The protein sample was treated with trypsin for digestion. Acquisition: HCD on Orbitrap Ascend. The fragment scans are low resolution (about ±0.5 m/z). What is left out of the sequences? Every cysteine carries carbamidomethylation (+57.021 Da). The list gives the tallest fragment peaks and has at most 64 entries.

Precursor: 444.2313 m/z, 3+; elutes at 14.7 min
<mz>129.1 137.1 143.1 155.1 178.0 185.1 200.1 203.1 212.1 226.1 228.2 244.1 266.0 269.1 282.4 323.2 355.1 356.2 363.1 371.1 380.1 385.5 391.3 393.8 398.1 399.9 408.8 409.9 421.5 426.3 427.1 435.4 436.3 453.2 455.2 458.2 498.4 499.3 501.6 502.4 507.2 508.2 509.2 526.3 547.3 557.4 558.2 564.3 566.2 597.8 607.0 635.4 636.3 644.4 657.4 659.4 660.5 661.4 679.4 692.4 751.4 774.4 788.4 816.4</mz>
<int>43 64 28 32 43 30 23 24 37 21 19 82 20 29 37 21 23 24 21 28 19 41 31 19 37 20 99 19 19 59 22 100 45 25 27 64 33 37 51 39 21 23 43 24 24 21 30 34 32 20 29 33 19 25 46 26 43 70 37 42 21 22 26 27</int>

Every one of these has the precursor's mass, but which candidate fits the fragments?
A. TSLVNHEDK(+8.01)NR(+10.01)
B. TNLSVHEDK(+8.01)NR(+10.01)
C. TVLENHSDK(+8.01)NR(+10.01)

Answer B: TNLSVHEDK(+8.01)NR(+10.01). Matched b and y fragment ions: 6 for A, 9 for B and 7 for C.

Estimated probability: 99%
Explained peaks:
185.1: y1
391.3: b7^2
408.8: y6^2
435.4: y3
458.2: y7^2
501.6: y8^2
558.2: y9^2
679.4: y5
816.4: y6